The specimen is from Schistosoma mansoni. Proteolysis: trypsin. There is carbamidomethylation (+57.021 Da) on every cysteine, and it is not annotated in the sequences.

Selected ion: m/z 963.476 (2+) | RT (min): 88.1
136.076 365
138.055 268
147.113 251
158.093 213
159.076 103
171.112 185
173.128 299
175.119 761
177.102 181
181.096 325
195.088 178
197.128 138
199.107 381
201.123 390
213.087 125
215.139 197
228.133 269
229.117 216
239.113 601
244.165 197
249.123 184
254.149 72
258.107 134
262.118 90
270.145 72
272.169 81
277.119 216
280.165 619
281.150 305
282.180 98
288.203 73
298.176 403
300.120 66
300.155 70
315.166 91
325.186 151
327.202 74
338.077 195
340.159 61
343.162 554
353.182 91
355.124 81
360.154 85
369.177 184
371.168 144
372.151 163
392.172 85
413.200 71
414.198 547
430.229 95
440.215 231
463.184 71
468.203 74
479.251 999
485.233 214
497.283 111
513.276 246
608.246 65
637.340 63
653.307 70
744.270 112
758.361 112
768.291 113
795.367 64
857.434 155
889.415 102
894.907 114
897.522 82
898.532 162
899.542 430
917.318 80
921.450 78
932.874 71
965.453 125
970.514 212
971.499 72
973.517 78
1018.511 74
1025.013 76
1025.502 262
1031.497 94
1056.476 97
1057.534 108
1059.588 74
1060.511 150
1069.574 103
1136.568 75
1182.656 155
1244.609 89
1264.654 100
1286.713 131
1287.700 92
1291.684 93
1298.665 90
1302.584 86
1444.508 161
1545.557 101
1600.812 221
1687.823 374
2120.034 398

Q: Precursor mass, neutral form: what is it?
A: M = (m/z − 1.00728) × 2 = 1924.937 Da.

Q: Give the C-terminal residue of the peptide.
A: That is arginine (R).

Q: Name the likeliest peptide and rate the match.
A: THSSESDLVIVNMPGPSR - very strong

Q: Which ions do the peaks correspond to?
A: 175.12 = y(1), 513.28 = y(5), 758.36 = y(7), 857.43 = y(8), 970.51 = y(9), 1069.57 = y(10), 1182.66 = y(11), 1600.81 = y(15), 1687.82 = y(16), 239.11 = b(2), 744.27 = b(7), 158.09 = y(1)-NH3

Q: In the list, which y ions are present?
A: y1, y5, y7, y8, y9, y10, y11, y15 and y16.

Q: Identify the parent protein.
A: Solute carrier family 12 member 6 (A0A5K4F357), residues 1113 to 1130.

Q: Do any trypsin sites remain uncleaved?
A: It has none.